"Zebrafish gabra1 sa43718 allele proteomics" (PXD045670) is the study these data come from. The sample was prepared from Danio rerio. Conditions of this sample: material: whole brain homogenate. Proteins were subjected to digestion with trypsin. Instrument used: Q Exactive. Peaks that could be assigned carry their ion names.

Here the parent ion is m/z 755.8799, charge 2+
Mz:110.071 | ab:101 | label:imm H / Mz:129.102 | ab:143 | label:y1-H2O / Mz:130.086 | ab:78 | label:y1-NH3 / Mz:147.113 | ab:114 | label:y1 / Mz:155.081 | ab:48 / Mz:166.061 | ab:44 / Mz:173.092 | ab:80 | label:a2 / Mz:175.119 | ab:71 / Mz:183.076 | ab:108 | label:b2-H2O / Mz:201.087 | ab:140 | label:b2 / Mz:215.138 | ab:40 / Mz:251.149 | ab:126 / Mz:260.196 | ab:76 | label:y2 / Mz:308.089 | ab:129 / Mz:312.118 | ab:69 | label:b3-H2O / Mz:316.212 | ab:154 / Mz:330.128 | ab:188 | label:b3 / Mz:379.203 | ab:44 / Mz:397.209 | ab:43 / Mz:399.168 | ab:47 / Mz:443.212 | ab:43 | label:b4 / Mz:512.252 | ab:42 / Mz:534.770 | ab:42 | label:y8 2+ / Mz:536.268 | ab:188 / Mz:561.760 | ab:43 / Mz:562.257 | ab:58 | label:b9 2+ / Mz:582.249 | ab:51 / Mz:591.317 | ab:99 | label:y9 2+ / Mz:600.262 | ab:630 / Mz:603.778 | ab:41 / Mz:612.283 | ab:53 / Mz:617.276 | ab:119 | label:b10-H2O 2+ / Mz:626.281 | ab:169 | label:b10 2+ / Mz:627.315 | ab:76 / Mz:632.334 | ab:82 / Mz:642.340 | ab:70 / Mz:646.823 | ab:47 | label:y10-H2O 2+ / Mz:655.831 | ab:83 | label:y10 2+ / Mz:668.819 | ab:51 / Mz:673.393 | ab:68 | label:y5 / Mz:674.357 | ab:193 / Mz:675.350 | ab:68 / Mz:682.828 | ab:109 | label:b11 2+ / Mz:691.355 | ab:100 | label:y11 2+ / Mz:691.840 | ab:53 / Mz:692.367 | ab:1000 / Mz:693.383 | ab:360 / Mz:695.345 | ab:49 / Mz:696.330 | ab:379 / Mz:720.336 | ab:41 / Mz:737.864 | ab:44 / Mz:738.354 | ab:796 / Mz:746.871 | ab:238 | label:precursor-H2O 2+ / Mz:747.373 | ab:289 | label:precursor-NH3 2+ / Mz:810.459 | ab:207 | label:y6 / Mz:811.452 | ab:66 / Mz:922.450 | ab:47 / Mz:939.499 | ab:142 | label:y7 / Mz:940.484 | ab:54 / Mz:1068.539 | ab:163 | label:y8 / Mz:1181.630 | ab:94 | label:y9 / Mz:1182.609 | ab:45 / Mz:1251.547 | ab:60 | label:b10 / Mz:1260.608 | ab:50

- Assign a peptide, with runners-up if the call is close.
  EAELEEHREQIK - 99%

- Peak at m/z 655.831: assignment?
  The signal at m/z 655.831 is annotated y10 2+: the last 10 residues (ELEEHREQIK), charge 2+.

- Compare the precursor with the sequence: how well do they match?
  The theoretical m/z is 755.8784, which gives an error of +1.9 ppm.